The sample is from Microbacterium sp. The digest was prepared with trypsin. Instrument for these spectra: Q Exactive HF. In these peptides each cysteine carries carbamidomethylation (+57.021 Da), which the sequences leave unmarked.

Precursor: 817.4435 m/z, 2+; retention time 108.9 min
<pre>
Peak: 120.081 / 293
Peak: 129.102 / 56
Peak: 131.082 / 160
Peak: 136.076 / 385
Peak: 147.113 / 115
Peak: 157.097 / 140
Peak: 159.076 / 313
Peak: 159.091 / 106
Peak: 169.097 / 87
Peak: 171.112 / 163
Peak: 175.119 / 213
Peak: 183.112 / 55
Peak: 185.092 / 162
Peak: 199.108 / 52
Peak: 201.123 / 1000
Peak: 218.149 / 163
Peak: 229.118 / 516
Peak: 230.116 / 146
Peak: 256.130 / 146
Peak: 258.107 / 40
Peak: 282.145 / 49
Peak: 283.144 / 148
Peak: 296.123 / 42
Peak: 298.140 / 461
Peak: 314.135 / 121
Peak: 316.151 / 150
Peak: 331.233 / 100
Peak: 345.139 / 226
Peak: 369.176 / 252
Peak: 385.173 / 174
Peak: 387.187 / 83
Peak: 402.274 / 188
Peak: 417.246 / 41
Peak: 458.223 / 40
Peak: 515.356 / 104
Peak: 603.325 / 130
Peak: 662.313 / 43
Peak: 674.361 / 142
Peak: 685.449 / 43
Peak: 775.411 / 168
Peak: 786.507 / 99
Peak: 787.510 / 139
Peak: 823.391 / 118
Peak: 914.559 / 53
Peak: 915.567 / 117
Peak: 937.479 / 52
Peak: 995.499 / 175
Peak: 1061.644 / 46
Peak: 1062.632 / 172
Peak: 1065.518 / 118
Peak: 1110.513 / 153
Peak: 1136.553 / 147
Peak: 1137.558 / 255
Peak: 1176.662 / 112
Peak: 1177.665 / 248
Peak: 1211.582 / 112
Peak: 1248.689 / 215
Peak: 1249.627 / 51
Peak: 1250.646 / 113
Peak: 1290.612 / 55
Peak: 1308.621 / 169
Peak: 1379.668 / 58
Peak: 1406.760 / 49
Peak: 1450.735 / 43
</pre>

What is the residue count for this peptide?
A total of 16 residues.

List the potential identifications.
{"DISAADFQTAVIALAK": "99%"}

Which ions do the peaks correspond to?
y1 147.113; y2 218.149; y3 331.233; y4 402.274; y5 515.356; y8 786.507; y9 914.559; y10 1061.644; y11 1176.662; b2 229.118; b3 316.151; b4 387.187; b5 458.223; y1-H2O 129.102; b3-H2O 298.140; b4-H2O 369.176; a2 201.123; int(SAA) 230.116; int(AAD) 258.107; int(SAAD) 345.139; immonium F 120.081

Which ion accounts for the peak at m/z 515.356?
It is y5 at m/z 515.356: the last 5 residues (IALAK), charge 1+.

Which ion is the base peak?
Ion a2 is the peak at m/z 201.123: the first 2 residues (DI), charge 1+, minus CO.

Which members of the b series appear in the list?
b2, b3, b4 and b5.